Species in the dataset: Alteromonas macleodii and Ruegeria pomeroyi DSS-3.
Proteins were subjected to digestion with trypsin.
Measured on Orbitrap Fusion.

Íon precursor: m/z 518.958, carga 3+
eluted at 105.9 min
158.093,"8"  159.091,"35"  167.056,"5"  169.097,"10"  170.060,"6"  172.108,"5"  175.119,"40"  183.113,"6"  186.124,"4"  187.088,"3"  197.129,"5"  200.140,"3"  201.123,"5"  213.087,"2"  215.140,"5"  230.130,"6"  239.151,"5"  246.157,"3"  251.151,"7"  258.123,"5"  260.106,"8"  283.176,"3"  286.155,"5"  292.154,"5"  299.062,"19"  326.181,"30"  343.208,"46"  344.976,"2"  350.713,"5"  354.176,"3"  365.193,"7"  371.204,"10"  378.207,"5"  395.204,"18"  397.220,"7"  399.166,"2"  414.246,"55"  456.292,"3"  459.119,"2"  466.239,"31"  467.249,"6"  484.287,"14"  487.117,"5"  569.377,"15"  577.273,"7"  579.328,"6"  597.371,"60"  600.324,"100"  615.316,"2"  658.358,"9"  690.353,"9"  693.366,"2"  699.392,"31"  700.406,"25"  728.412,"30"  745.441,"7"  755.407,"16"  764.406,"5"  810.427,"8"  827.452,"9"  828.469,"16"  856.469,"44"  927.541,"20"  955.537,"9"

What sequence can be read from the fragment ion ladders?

Taking the precursor at m/z 518.958 with its charge of 3+, we get a neutral mass of 1553.852 Da.

y series | from C-terminus | start H2O + H+ (19.018):
y1 175.119: +156.101 = R
y2 246.157: +71.038 = A
y3 343.208: +97.051 = P
y4 414.246: +71.038 = A
y5 600.324: +186.078 = W
y6 699.392: +99.068 = V
y7 827.452: +128.060 = Q
From the last y ion to the intact peptide (MH+): 727.41 = an unread stretch

For the b series, read from the N-terminus and start from a proton (1.007):
b ion 371.204: +370.197 = an unread stretch
b ion 484.287: +113.083 = L/I
b ion 597.371: +113.084 = L/I
b ion 728.412: +131.041 = M
b ion 856.469: +128.057 = Q
b ion 955.537: +99.068 = V

Combined: [370.197 Da]LLMQVWAPAR. These steps give only the mass of each gap. I and L are not distinguished.

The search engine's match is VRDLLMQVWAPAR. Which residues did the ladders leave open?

VRD accounts for the 370.197 gap (calc. 370.196).
Peptide mass: 1553.850 Da (calculated).

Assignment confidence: 0.99
Ion assignments:
158.093,y1-NH3
159.091,imm(W)
169.097,int(AP)
172.108,y3^2+
175.119,y1
230.130,int(WA-CO)
239.151,b2-NH3
246.157,y2
258.123,int(WA)
260.106,int(MQ)
286.155,int(VW)
292.154,y5-NH3^2+
326.181,y3-NH3
343.208,y3
354.176,b3-NH3
371.204,b3
397.220,y4-NH3
414.246,y4
456.292,a4
484.287,b4
569.377,a5
597.371,b5
600.324,y5
699.392,y6
728.412,b6
810.427,y7-NH3
827.452,y7
828.469,a7
856.469,b7
927.541,a8
955.537,b8